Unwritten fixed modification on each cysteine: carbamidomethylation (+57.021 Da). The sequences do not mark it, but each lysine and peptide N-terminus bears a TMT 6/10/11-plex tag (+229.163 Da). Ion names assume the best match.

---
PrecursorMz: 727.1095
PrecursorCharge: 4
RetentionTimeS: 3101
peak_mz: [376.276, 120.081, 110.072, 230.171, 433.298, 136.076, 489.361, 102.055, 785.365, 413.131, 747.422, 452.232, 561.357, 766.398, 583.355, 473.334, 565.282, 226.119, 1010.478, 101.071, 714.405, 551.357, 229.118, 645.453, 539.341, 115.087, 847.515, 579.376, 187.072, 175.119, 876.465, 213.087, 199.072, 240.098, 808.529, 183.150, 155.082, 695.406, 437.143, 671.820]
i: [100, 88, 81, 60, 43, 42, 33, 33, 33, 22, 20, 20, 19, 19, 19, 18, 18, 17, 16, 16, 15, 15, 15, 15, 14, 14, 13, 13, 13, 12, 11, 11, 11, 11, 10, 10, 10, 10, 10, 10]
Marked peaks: 376.276 -> y1 +K; 433.298 -> y2 +G; 561.357 -> y3 +Q; 747.422 -> y5 +GE; 876.465 -> y6 +E; 565.282 -> b3 +GYD; 785.365 -> b5 +YG; 1010.478 -> b7 +PQ; 155.082 -> int GP; 187.072 -> int EG; 226.119 -> int PQ; 101.071 -> immonium Q; 102.055 -> immonium E; 120.081 -> immonium F; 136.076 -> immonium Y; 230.171 -> tag ion
What it could be:
1. GYDYGPQFQGICEATLEGEQGK (90%)
Mods: only the fixed ones
Formula: C122[13C]8H195N29[15N]2O42S
Calculated monoisotopic mass: 2904.4006 Da
Bonds covered: 8 of 21
Protein's organism: Mus musculus
Neutral mass: 2904.409 Da
Stretches of unproven order: G1-D3, Y4-G5, P6-Q7, F8-L16, G18-E19

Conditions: Taxonomy: Mus musculus. Experimental condition: material: liver; extract: phosphopeptides (IMAC enrichment). The proteins had been digested by trypsin. The measurements used Q Exactive Plus as the mass spectrometer and HCD for fragmentation.